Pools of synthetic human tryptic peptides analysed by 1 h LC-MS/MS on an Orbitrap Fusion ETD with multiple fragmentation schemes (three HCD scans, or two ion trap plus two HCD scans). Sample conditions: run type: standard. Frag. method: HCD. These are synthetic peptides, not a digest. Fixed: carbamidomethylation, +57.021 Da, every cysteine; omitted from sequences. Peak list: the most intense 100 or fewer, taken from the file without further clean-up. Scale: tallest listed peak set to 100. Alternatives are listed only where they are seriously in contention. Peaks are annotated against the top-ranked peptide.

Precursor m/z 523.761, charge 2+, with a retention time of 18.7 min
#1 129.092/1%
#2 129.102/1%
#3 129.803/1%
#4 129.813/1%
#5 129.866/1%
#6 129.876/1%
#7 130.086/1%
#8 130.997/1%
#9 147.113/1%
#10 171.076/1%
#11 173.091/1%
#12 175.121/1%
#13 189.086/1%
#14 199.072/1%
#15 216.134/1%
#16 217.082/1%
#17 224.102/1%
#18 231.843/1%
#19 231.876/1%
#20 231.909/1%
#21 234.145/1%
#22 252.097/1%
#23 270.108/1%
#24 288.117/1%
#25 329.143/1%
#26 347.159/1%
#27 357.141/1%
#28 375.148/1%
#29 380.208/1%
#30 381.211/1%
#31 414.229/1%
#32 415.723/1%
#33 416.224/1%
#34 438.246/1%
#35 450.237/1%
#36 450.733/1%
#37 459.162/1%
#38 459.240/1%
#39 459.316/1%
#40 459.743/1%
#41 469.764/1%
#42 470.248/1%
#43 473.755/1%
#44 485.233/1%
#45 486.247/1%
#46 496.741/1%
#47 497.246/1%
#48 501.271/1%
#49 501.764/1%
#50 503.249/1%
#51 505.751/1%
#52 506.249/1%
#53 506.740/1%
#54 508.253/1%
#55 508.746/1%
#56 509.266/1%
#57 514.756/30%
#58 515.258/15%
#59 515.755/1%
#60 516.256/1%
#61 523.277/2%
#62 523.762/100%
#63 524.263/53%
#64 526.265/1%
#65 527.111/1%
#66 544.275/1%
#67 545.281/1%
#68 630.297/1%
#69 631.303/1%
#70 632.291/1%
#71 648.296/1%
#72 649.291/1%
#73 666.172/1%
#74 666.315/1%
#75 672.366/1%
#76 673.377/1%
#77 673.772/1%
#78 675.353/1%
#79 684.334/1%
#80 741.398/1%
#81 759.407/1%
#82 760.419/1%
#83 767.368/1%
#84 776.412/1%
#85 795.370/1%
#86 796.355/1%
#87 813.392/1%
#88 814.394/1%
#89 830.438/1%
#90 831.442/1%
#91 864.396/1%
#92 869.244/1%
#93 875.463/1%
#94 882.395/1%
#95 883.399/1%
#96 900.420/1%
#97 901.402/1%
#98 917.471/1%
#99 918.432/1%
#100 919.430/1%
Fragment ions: y1 (147.11), y2 (234.15), y3 (381.21), y4 (544.28), y5 (672.37), y6 (759.41), y6²⁺ (380.21), y7 (830.44), y7²⁺ (415.72), y8 (917.47), y8²⁺ (459.24), b2 (217.08), b3 (288.12), b4 (375.15), b5 (503.25), b6 (666.32), b8 (900.42), y1-H2O (129.10), y1-NH3 (130.09), y2-H2O (216.13), y4-H2O (526.27), y6-H2O (741.40), y8-H2O²⁺ (450.24), b2-H2O (199.07), b3-H2O (270.11), b4-H2O (357.14), b5-H2O (485.23), b6-H2O (648.30), b6-NH3 (649.29), b7-H2O (795.37), b7-NH3 (796.36), b8-H2O (882.40), a2 (189.09), a4 (347.16), prec-H2O²⁺ (514.76), prec²⁺ (523.76), y7²⁺ 13C (416.22), y8²⁺ 13C (459.74), prec-H2O²⁺ 13C (515.26), prec-H2O²⁺ 13C2 (515.76), prec-H2O²⁺ 13C3 (516.26), prec²⁺ 13C (524.26), y4 13C (545.28), y7 13C (831.44), b8-H2O 13C (883.40)
Matches:
#1 ESASKYFSK [99%]
Mods: none
Calculated mass: 1045.5080 Da
Bond coverage: 8 of 8
Measured neutral mass: 1045.507 Da
Stretches of unproven order: none